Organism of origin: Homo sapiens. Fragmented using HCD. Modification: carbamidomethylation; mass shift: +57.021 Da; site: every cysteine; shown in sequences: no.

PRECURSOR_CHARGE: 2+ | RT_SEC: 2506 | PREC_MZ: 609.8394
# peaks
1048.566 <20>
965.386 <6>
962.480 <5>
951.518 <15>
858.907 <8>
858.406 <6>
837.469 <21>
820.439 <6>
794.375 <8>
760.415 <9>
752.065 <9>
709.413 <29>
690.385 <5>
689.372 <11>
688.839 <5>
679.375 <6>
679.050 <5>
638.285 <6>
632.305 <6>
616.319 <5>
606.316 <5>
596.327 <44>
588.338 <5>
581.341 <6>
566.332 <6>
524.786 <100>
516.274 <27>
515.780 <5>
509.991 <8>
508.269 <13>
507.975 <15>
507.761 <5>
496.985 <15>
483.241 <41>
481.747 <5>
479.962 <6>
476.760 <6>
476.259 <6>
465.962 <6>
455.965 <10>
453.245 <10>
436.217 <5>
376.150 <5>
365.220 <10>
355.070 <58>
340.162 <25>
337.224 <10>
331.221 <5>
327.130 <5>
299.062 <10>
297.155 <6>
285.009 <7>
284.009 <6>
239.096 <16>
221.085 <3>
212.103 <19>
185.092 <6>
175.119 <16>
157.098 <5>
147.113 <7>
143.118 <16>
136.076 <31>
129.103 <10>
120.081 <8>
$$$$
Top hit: GLPNQLLGNHR (confident)
Formula: C52H87N19O15 | Calculated mass: 1217.6629 Da | Mass error: +1.1 ppm | Bonds covered: 7 of 10 | Protein match: X-linked retinitis pigmentosa GTPase regulator (RPGR, Q92834) | Residues: 223-233 | Species: Homo sapiens
Fragment assignments:
524.786,y9++
596.327,y5
483.241,y4
709.413,y6
516.274,y9-NH3++
340.162,int. PNQ
837.469,y7
1048.566,y9
212.103,int. PN
175.119,y1
143.118,a2
951.518,y8
453.245,int. LPNQ
476.760,y8++ 13C
566.332,int. PNQLL
820.439,y7-NH3
476.259,y8++